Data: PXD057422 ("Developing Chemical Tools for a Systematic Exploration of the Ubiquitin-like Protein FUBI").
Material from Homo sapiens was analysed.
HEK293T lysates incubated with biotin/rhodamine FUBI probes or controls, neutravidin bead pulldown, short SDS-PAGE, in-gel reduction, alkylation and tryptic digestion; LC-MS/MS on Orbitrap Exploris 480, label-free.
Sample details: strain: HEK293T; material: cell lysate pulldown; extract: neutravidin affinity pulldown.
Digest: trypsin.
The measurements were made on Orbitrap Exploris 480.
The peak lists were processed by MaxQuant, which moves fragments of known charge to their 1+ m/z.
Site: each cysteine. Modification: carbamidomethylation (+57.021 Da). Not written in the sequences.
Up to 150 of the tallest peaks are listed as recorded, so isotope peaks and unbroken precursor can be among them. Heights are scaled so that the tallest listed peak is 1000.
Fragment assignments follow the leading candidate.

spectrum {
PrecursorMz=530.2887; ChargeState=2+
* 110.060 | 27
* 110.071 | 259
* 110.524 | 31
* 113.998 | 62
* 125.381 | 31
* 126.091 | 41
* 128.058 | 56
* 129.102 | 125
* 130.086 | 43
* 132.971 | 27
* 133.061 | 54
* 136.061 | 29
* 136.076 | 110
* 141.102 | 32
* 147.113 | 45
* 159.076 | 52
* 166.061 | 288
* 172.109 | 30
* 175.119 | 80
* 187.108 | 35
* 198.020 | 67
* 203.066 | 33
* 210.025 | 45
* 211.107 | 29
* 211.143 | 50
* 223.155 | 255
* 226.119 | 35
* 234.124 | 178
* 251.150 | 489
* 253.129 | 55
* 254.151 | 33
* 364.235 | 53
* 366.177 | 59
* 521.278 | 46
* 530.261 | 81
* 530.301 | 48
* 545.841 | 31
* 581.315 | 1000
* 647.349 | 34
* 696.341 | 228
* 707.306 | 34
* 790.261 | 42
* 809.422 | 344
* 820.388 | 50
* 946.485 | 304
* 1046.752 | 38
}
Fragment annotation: 175.119 [y1 +R]; 581.315 [y5]; 696.341 [y6 +D]; 809.422 [y7 +I]; 946.485 [y8 +H]; 251.150 [b2 +IH]; 364.235 [b3 +I]; 647.349 [b6 +DPA]; 234.124 [y4-NH3++]; 223.155 [a2]; 521.278 [p-H2O++]; 366.177 [int(HID)]; 110.071 [imm(H)]
Peptide matches:
1) IHIDPATHR | 0.99
Precursor error: +0.7 ppm
Matched intensity: 65%
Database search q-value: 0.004
Protein's organism: Homo sapiens
Peptide ends: one end was not made by the enzyme
Residues whose order the peaks leave open: P5-A6, T7-H8